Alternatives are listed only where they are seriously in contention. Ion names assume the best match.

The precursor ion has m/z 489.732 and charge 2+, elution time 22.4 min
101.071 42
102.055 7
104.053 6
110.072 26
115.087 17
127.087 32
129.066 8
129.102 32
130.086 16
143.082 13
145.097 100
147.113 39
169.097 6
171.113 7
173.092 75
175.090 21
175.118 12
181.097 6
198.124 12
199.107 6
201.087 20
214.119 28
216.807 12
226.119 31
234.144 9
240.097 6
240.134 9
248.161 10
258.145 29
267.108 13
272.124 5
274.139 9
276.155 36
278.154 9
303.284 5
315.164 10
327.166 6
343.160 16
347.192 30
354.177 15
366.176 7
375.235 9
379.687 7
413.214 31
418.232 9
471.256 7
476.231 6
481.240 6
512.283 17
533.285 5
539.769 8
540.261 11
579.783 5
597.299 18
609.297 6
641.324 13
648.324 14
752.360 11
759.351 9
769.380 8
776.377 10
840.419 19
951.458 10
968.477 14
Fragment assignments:
- Q immonium, 101.071
- E immonium, 102.055
- M immonium, 104.053
- y1-H2O+, 129.102
- y1-NH3+, 130.086
- y1+, 147.113
- a2+, 175.090
- y2+, 234.144
- y5-H2O++, 258.145
- y7-H2O++, 379.687
- y5+, 533.285
- y6+, 648.324
- y7-NH3+, 759.351
- y7+, 776.377
Shortlist:
1. AMQDAEVSK [confident]
Modifications: none
Monoisotopic mass: 977.4488 Da
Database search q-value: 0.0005
Measured neutral mass: 977.449 Da
Stretches of unproven order: A1-M2, A5-V7
Looks chimeric with: TATPQQAQEVHEK, 3+, precursor 489.58. Ions: b2+ 173.092, b3+ 274.139, y2+ 276.155, y3+ 413.214, y4+ 512.283, y5+ 641.324, y6+ 769.380, y7+ 840.419, y8+ 968.477

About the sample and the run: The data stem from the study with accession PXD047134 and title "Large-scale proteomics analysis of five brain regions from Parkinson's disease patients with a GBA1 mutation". The sample was obtained from Homo sapiens. Recorded for this sample: material: brain tissue; clinical group: idiopathic Parkinson's disease. The proteins were cleaved with trypsin. Instrument and fragmentation method: Q Exactive HF, HCD.